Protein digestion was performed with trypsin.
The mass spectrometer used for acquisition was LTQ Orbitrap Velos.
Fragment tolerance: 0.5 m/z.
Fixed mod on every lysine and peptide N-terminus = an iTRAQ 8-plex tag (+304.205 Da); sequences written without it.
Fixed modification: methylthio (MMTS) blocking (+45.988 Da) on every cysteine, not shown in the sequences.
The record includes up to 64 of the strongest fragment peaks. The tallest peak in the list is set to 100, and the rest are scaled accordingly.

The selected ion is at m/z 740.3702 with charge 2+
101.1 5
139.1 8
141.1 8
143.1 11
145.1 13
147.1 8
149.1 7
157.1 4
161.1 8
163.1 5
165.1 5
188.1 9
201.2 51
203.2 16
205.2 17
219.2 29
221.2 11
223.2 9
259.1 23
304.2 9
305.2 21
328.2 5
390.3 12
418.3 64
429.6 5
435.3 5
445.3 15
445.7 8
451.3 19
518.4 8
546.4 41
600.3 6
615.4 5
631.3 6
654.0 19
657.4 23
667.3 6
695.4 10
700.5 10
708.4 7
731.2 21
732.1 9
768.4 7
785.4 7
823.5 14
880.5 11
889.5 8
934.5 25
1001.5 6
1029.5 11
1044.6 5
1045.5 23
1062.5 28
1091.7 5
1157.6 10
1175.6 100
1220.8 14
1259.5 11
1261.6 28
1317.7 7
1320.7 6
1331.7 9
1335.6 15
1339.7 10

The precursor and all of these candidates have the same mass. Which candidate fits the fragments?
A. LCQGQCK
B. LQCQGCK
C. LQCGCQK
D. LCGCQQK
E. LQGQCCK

The answer is LQCQGCK, option B.

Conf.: 98%
Peaks accounted for:
  451.3 y1+ +K
  600.3 y2+ +C
  657.4 y3+ +G
  785.4 y4+ +Q
  934.5 y5+ +C
  1062.5 y6+ +Q
  418.3 b1+ +L
  546.4 b2+ +Q
  695.4 b3+ +C
  823.5 b4+ +Q
  880.5 b5+ +G
  1029.5 b6+ +C
  768.4 y4-NH3+
  1045.5 y6-NH3+
  390.3 a1+
  518.4 a2+
  667.3 a3+
  1001.5 a6+
  731.2 parent-H2O++